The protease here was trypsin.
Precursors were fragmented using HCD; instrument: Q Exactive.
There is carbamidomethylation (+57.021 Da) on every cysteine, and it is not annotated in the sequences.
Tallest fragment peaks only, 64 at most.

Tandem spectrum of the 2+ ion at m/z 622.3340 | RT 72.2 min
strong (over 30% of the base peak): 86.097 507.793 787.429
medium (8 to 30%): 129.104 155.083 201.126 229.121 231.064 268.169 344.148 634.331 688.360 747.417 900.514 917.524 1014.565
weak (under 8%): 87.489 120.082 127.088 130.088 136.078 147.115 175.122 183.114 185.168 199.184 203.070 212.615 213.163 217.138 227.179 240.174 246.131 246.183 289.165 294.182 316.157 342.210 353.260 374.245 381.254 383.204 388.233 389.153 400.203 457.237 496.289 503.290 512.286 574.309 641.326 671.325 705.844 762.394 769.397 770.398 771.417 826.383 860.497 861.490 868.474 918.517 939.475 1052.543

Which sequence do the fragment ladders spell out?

Given a precursor m/z of 622.3340 and a charge of 2+, the neutral mass equals 1242.653 Da.

y ladder (C-terminus first), start = water + proton (19.018):
y1 175.122: +156.104 = R
y2 289.165: +114.043 = N
y3 388.233: +99.068 = V
y4 574.309: +186.076 = W
y5 688.360: +114.051 = N
y6 787.429: +99.069 = V
y7 900.514: +113.085 = L/I
Delta mass, final y ion to intact peptide (MH+): 343.15 = a gap, left open

b series, reading in from the N-terminus, initial value a proton (1.007):
b2 231.064: +230.057 = maybe D + D
b3 344.148: +113.084 = L/I
b4 457.237: +113.089 = L/I

Combined: [230.057]LLVNWVNR. These steps give only the mass of each gap. Each L may be isoleucine.

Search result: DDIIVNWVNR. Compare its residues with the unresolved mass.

Gap 230.057 -> DD (230.054)
Peptide mass: 1242.636 Da (calculated).

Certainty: 99%
Fragment ions: imm(L/I) 86.097, y_1 175.122, internal IV-28 185.168, internal II-28 199.184, internal DI-28 201.126, a_2 203.070, internal IV 213.163, internal II 227.179, internal DI 229.121, b_2 231.064, y_2 289.165, a_3 316.157, b_3 344.148, y_3 388.233, internal VNW 400.203, b_4 457.237, y_4 574.309, y_5-17 671.325, y_5 688.360, y_6-17 770.398, y_6 787.429, y_7 900.514